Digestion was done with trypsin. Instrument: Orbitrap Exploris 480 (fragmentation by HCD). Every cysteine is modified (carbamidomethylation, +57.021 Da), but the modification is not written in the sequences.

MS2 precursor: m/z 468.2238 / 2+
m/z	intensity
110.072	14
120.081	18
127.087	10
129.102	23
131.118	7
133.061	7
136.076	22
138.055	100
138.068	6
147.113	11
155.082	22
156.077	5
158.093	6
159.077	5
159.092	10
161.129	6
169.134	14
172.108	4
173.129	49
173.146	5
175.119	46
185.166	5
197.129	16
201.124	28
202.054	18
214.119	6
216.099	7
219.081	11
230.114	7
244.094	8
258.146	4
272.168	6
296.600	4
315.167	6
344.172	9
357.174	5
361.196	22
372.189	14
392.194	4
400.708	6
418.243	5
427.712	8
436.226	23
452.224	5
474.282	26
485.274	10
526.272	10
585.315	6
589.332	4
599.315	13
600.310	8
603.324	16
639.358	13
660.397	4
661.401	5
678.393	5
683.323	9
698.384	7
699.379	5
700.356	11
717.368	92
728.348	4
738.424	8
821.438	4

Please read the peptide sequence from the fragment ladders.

Neutral precursor mass: 934.433 Da, from m/z 468.2238 at charge 2+.

Reading the y ions from the C-terminus, with water plus a proton (19.018) as the start:
y1 175.119: +156.101 = R
y2 361.196: +186.077 = W
y3 474.282: +113.086 = L/I
y4 603.324: +129.042 = E
y5 717.368: +114.044 = N
Whole peptide (MH+) minus the last y ion: 218.07 = possibly A + M(+15.99), or M + S (order not shown)

Reading, N- to C-terminus: (218.07 Da)NELWR (unresolved stretches are given as masses). L is written for L/I.

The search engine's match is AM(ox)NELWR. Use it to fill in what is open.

AM(ox) accounts for the 218.07 gap (calc. 218.073).
Its calculated mass is 934.433 Da, and the precursor gives 934.433.

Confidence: almost certain, 99%
Peak annotations:
175.12	y1
361.20	y2
474.28	y3
603.32	y4
717.37	y5
219.08	b2
158.09	y1-NH3
344.17	y2-NH3
585.32	y4-H2O
155.08	b2-CH4SO
436.23	prec-CH4SO 2+
357.17	int NEL
159.09	immonium W